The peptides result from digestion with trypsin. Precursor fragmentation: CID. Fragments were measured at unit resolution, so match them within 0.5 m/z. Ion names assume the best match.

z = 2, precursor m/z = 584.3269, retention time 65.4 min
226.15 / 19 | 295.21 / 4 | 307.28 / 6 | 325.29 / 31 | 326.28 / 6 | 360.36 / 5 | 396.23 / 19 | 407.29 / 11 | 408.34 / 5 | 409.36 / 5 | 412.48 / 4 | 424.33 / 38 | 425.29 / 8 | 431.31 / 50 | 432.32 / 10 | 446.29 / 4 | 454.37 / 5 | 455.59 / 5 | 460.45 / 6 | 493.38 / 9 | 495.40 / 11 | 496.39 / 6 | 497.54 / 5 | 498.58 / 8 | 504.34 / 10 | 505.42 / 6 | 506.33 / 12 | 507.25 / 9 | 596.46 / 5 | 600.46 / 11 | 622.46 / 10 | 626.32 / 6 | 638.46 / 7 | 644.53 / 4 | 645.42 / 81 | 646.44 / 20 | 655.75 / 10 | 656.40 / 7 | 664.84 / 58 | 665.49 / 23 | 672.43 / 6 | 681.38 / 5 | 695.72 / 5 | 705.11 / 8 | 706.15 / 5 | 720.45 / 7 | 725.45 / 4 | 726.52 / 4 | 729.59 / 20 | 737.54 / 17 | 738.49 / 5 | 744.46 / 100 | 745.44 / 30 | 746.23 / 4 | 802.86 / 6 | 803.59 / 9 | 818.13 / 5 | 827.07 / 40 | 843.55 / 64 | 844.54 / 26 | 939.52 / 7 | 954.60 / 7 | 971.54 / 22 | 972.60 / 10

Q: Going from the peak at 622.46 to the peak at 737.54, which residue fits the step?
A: Gap of 115.08 observed, consistent with residue mass 115.03 for aspartate (D).

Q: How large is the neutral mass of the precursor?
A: 1166.639 Da, the result of (m/z minus 1.00728) times 2.

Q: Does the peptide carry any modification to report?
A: None to report.

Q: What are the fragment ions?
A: 360.36 y3 +QGR; 431.31 y4 +A; 645.42 y6 +VD; 744.46 y7 +V; 843.55 y8 +V; 971.54 y9 +Q; 325.29 b3 +VPQ; 424.33 b4 +V; 622.46 b6 +VV; 737.54 b7 +D; 954.60 y9-17; 307.28 b3-18; 407.29 b4-17; 506.33 b5-17; 720.45 b7-17; 495.40 a5; 425.29 b4+i; 432.32 y4+i; 646.44 y6+i; 738.49 b7+i; 745.44 y7+i; 844.54 y8+i; 972.60 y9+i

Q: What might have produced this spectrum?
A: VPQVVVDAQGR (99%)